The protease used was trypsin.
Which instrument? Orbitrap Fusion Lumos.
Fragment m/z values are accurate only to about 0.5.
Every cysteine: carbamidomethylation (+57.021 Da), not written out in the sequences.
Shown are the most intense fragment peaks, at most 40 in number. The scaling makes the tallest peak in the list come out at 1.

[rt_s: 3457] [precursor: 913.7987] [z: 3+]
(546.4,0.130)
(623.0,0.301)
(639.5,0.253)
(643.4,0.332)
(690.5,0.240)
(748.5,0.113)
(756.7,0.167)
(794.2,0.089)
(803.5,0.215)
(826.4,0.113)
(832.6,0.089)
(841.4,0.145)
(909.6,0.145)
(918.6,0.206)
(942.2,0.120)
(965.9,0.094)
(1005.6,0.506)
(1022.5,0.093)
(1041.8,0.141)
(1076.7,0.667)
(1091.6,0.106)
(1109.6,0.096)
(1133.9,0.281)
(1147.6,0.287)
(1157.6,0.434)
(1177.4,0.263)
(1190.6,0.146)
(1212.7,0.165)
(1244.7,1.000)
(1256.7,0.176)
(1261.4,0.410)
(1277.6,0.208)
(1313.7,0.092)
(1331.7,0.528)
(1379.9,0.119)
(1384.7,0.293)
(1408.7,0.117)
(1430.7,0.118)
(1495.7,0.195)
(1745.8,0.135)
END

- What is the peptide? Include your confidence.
  MSPASIAAKHGEEVSPAASDLAMVLTR 99%

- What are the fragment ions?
  690.5 = y6+ | 803.5 = y7+ | 918.6 = y8+ | 1005.6 = y9+ | 1076.7 = y10+ | 1147.6 = y11+ | 1244.7 = y12+ | 623.0 = y12++ | 1331.7 = y13+ | 1430.7 = y14+ | 1745.8 = y17+ | 942.2 = y18++ | 1041.8 = y20++ | 1133.9 = y22++ | 1177.4 = y23++ | 1212.7 = y24++ | 1261.4 = y25++ | 841.4 = y25+++ | 1408.7 = b14+ | 1495.7 = b15+ | 748.5 = b15++ | 832.6 = b17++ | 1313.7 = y13-H2O+

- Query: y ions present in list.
  y6, y7, y8, y9, y10, y11, y12, y13, y14, y17, y18, y20, y22, y23, y24 and y25.

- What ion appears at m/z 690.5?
  At m/z 690.5: y6+, corresponding to the last 6 residues (AMVLTR), charge 1+.